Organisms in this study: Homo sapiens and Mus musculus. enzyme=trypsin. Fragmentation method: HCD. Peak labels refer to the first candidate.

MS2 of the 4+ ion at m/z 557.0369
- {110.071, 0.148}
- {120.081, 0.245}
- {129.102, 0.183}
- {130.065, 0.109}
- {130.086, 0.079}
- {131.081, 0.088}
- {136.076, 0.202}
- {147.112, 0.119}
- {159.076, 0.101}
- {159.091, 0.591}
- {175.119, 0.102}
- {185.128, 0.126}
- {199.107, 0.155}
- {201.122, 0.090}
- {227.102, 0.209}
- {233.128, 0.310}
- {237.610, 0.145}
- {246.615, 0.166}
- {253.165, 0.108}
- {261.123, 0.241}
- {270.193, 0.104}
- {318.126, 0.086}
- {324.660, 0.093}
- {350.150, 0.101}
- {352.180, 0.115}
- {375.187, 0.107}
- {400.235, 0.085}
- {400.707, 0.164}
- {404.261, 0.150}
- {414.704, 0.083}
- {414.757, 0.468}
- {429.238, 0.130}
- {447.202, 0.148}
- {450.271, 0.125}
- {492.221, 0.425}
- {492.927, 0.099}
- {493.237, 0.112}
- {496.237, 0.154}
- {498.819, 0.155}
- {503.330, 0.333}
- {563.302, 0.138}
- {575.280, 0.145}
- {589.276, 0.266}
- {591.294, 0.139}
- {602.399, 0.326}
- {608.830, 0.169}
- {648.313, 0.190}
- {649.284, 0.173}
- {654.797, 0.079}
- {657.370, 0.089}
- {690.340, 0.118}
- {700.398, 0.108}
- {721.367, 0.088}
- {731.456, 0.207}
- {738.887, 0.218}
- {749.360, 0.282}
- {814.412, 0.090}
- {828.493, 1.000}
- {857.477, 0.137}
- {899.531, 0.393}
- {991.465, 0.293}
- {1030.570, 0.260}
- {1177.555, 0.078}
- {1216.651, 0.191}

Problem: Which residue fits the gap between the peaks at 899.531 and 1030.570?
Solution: For a gap of 131.039, the match is methionine (M), with residue mass 131.040.

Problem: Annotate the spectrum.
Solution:
y1: 147.11
y3: 404.26
y4: 503.33
y5: 602.40
y7: 828.49
y8: 899.53
y8(2+): 450.27
y9: 1030.57
y10: 1216.65
y10(2+): 608.83
y12(2+): 738.89
y12(3+): 492.93
y18(3+): 690.34
b4: 492.22
b4(2+): 246.62
b5: 591.29
b6: 648.31
b6(2+): 324.66
b7: 749.36
b7(2+): 375.19
y1-H2O: 129.10
y1-NH3: 130.09
b4-H2O(2+): 237.61
b8-H2O(2+): 414.70
b9-H2O: 991.47
b9-H2O(2+): 496.24
b10-H2O: 1177.56
b10-H2O(2+): 589.28
b11-H2O(2+): 654.80
a7: 721.37
int GT-CO: 131.08
int GT: 159.08
int TP: 199.11
int VT: 201.12
int PE: 227.10
int PY-CO: 233.13
int PY: 261.12
int WM: 318.13
int YW: 350.15
int PYW: 447.20
int PYWMA: 649.28
Imm-Y: 136.08
Imm-W: 159.09

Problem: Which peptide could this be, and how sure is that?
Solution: RSTM(ox)VGTPYWMAPEVVTRK, probability 0.99

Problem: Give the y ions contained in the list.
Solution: y1, y3, y4, y5, y7, y8, y9, y10, y12 and y18.